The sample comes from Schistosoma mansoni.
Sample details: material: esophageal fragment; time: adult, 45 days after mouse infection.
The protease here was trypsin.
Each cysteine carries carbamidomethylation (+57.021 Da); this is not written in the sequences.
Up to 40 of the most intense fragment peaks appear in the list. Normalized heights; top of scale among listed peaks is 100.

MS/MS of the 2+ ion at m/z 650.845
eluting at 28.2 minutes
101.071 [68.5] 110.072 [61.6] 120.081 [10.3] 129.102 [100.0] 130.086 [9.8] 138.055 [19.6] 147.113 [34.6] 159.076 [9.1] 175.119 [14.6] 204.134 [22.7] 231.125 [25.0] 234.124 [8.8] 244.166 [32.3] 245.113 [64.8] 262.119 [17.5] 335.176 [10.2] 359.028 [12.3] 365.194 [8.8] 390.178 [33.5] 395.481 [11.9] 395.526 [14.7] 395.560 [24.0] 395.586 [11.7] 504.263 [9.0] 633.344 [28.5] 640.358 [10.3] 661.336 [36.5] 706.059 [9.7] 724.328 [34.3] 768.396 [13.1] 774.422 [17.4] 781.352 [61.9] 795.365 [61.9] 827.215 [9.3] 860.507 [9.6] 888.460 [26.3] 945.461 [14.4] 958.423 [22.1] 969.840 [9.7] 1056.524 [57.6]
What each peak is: 110.072 imm. H | 120.081 imm. F | 129.102 y1-H2O | 130.086 y1-NH3 | 147.113 y1 | 204.134 y2 | 335.176 y3 | 365.194 int HNL | 504.263 y10-H2O 2+ | 640.358 b5 | 661.336 y7 | 774.422 y8 | 888.460 y9
Peptide call: FKHNLPASAMGK, 99%
Mods: none
Formula: C58H93N17O15S
Monoisotopic mass: 1299.6758 Da
Matched intensity: 34%
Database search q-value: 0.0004
Source protein: Large ribosomal subunit protein eL33 (G4LY60)
Observed mass: 1299.675 Da
Stretches of unproven order: F1-H3, P6-A9